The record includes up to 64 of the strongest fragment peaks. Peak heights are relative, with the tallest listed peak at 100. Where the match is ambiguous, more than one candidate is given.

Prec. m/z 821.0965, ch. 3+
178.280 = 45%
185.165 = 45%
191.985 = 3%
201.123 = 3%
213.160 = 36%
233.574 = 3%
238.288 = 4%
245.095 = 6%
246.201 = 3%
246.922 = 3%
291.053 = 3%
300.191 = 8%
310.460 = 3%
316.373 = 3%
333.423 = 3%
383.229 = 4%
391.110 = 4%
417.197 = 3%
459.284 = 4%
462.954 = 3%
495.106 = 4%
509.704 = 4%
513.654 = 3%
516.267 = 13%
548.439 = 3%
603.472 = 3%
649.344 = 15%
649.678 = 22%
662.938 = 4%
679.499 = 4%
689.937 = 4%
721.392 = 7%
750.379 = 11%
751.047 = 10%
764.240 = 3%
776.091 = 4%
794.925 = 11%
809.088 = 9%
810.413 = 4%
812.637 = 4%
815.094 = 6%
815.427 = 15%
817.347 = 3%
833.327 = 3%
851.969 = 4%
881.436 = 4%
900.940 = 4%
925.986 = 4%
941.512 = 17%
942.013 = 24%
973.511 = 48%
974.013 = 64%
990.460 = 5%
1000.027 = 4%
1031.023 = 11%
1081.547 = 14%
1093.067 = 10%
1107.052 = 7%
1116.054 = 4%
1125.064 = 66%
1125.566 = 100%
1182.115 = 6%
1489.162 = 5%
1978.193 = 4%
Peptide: VISTDPM(ox)IFATIRPNNIQASEK [90%]
Chemical formula: C107H177N29O35S
Calculated monoisotopic mass: 2460.2683 Da
Explained intensity: 69%
Bonds covered: 6 of 21
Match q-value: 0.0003
From protein: Electron transfer flavoprotein subunit alpha (etfA, P94551)
Protein positions: 144-165
Taxon: Bacillus subtilis
Precursor neutral mass: 2460.268 Da
Order taken from the database: V1-I2, P6-I8, A10-K22
Annotation:
1125.566: y20²⁺ M+1
1125.064: y20²⁺
974.013: y17²⁺ M+1
973.511: y17²⁺
185.165: a2
213.160: b2
942.013: y17-CH4SO²⁺ M+1
941.512: y17-CH4SO²⁺
815.427: precursor-NH3³⁺
1081.547: y19²⁺
516.267: b5
1031.023: y18²⁺
750.379: y20³⁺
794.925: y14²⁺
1093.067: y20-CH4SO²⁺
300.191: b3
721.392: y13²⁺
815.094: precursor-H2O³⁺
245.095: int. PM(ox)
1116.054: y20-H2O²⁺
383.229: b4-H2O
417.197: y4-NH3
201.123: int. IS

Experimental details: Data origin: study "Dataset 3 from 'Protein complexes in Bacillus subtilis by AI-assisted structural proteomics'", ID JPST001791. Sample organism: Bacillus subtilis subsp. subtilis str. 168. Sample details: strain: 168; material: cells, soluble proteome; treatment: in-cell crosslinking with DSSO; extract: crosslinked peptides enriched by cation exchange and size exclusion chromatography. Digest: trypsin. Tandem mass spectra were obtained on Orbitrap Fusion Lumos.